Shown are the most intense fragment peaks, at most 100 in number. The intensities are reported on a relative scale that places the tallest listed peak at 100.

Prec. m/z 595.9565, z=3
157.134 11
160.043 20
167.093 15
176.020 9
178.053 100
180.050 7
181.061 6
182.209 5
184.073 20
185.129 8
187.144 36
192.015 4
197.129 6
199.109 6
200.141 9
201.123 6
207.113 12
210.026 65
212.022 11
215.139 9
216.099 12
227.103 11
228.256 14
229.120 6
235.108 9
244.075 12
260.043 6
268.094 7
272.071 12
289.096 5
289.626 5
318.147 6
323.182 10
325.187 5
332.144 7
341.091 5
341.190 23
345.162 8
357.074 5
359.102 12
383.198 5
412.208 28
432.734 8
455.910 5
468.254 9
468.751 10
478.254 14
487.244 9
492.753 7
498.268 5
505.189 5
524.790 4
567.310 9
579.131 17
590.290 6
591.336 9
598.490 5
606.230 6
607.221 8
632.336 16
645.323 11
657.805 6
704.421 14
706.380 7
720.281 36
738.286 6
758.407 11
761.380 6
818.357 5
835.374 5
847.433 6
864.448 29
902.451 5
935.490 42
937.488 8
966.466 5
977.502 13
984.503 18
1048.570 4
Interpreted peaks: {"341.19": "y_2 +H[Carbamidomethyl]K", "478.25": "y_3 +H", "591.34": "y_4 +L", "704.42": "y_5 +L", "864.45": "y_6 +C[Carbamidomethyl]", "432.73": "y_6(2+)", "935.49": "y_7 +A", "468.25": "y_7(2+)", "1048.57": "y_8 +I", "524.79": "y_8(2+)", "632.34": "y_10(2+) +TN", "289.10": "b_2 +QC[Carbamidomethyl]", "738.29": "b_6", "323.18": "y_2-H2O", "847.43": "y_6-NH3", "272.07": "b_2-NH3", "359.10": "b_3-NH3", "505.19": "b_4-H2O", "606.23": "b_5-H2O", "607.22": "b_5-NH3", "720.28": "b_6-H2O", "345.16": "IAC[Carbamidomethyl] internal", "468.75": "y_7(2+) 13C"}
Proposed peptides:
* QC[Carbamidomethyl]SFTNIAC[Carbamidomethyl]LLHH[Carbamidomethyl]K [favoured, 70%]

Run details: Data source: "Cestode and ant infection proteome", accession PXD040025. This sample is of Temnothorax nylanderi origin. Haemolymph in ammonium bicarbonate, reduced (DTT), alkylated (iodoacetamide), LysC/trypsin digested, C18 StageTip; nanoLC 50 cm C18, 90 min gradient, Orbitrap Exploris 480 Top20 DDA with HCD. The peptides result from digestion with trypsin. Note that fragmentation was by HCD.